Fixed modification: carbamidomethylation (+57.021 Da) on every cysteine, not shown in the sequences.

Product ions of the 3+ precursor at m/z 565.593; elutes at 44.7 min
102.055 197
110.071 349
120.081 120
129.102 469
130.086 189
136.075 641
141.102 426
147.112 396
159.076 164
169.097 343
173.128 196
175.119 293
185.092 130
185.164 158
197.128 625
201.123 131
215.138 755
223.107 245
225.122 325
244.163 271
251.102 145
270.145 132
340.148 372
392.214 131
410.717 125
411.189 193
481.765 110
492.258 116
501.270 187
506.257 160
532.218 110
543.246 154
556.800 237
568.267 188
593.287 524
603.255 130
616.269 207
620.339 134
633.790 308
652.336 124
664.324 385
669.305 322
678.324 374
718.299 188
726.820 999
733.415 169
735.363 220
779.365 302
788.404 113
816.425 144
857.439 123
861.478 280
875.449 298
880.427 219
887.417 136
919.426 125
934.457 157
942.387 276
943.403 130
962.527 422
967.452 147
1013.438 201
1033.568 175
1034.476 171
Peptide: ELDAMREDAASNSGTK - 0.99
Theoretical neutral mass: 1693.7577 Da
Bond coverage: 10 of 15
Measured neutral mass: 1693.757 Da
Identified fragments: y(14)++ 726.82 | a(2) 215.14 | y(6) 593.29 | y(1)-H2O 129.10 | y(1) 147.11 | y(7) 664.32 | b(3)-H2O 340.15 | b(2)-H2O 225.12 | y(13)++ 669.31 | y(12)++ 633.79 | b(8)-H2O 942.39 | y(8) 735.36 | b(9)-H2O 1013.44 | a(1) 102.06 | b(4)-H2O 411.19 | y(1)-NH3 130.09 | y(14)-NH3++ 718.30 | y(11)++ 568.27 | y(5) 506.26 | y(4) 392.21 | int MRED 532.22

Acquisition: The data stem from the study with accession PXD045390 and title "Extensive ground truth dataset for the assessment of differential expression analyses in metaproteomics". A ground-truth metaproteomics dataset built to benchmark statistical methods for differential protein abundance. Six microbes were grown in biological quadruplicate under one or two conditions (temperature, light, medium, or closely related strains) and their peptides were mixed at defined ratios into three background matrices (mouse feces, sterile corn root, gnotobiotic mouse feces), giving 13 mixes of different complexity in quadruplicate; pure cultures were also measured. Protein digestion was performed with trypsin. Fragment spectra were generated by HCD and measured on Orbitrap Exploris 480.